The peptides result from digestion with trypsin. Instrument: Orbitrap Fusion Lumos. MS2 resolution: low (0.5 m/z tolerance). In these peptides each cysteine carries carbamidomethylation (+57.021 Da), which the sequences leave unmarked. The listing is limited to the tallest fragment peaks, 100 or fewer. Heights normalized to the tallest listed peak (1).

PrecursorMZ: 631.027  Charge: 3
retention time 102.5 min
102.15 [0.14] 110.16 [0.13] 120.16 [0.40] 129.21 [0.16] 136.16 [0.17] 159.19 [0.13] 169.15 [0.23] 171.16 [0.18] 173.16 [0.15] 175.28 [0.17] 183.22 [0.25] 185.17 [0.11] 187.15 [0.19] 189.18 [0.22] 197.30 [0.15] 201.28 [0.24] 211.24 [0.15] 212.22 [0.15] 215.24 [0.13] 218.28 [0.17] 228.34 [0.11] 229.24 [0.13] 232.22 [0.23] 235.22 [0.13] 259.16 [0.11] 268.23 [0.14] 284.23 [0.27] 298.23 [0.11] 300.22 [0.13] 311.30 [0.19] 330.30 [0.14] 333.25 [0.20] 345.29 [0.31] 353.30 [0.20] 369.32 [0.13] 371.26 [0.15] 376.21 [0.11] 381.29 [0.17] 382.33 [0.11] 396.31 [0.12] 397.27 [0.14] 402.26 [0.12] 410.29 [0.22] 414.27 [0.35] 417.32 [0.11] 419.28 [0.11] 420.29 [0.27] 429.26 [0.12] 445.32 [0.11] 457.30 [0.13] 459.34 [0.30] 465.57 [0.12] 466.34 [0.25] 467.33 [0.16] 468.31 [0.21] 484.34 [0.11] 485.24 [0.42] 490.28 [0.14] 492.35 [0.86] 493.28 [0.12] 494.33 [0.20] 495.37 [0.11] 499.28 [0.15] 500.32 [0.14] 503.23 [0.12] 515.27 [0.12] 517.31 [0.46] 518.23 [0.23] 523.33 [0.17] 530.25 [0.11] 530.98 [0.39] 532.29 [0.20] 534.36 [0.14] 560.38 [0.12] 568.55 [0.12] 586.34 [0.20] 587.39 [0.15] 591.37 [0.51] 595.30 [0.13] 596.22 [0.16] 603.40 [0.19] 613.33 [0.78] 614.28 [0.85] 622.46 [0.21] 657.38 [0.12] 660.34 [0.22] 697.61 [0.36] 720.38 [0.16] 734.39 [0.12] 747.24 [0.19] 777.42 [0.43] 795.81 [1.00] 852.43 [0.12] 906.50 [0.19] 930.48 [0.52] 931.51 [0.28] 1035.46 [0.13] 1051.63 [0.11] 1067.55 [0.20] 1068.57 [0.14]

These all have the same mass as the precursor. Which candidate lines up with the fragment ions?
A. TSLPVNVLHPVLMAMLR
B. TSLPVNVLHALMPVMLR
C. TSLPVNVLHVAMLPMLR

Candidate A: TSLPVNVLHPVLMAMLR.

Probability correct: 99%
Peak annotations: {"110.16": "H immonium", "175.28": "y1", "189.18": "b2", "419.28": "y3", "490.28": "y4", "530.98": "y14^3+", "534.36": "y9^2+", "697.61": "y12^2+", "734.39": "y6", "747.24": "y13^2+", "795.81": "y14^2+", "930.48": "y8", "931.51": "y8 13C", "1067.55": "y9", "1068.57": "y9 13C"}